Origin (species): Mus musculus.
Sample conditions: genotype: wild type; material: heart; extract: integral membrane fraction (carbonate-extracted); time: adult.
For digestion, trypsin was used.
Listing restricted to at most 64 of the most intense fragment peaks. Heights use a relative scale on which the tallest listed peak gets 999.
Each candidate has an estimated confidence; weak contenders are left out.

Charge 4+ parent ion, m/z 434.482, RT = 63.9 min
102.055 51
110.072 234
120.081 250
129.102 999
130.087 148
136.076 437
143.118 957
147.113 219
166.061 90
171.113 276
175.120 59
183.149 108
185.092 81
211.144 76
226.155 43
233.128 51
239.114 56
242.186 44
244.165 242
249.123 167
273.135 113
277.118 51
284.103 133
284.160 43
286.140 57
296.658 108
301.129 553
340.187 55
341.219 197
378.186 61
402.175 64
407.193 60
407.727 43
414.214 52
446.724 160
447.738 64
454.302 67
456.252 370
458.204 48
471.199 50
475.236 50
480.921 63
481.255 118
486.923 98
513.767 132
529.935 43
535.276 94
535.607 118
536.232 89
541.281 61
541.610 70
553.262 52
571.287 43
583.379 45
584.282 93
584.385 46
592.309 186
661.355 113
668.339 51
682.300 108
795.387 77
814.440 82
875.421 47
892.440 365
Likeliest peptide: IYHTSIKPLEQS[Formyl]YK (prob. 0.85); else anything else (prob. 0.15)
Mods: formylation on S12
Formula: C80H123N19O24
Monoisotopic mass: 1733.8988 Da
Share of listed intensity explained: 39%
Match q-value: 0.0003
Fragment matches:
102.055 51 immonium E
110.072 234 immonium H
120.081 250 ?
129.102 999 y1-18
130.087 148 y1-17
136.076 437 immonium Y
143.118 957 ?
147.113 219 y1
166.061 90 ?
171.113 276 ?
175.120 59 ?
183.149 108 ?
185.092 81 ?
211.144 76 ?
226.155 43 ?
233.128 51 ?
239.114 56 ?
242.186 44 ?
244.165 242 ?
249.123 167 ?
273.135 113 ?
277.118 51 ?
284.103 133 ?
284.160 43 ?
286.140 57 ?
296.658 108 ?
301.129 553 ?
340.187 55 internal PLE
341.219 197 ?
378.186 61 ?
402.175 64 internal YHT
407.193 60 y3-18
407.727 43 ?
414.214 52 b3
446.724 160 y7^2
447.738 64 ?
454.302 67 ?
456.252 370 ?
458.204 48 ?
471.199 50 ?
475.236 50 ?
480.921 63 ?
481.255 118 ?
486.923 98 y12^3
513.767 132 ?
529.935 43 ?
535.276 94 ?
535.607 118 ?
536.232 89 y4-17
541.281 61 y13^3
541.610 70 ?
553.262 52 y4
571.287 43 ?
583.379 45 ?
584.282 93 b5-18
584.385 46 ?
592.309 186 ?
661.355 113 y11^2
668.339 51 ?
682.300 108 y5
795.387 77 y6
814.440 82 ?
875.421 47 y7-17
892.440 365 y7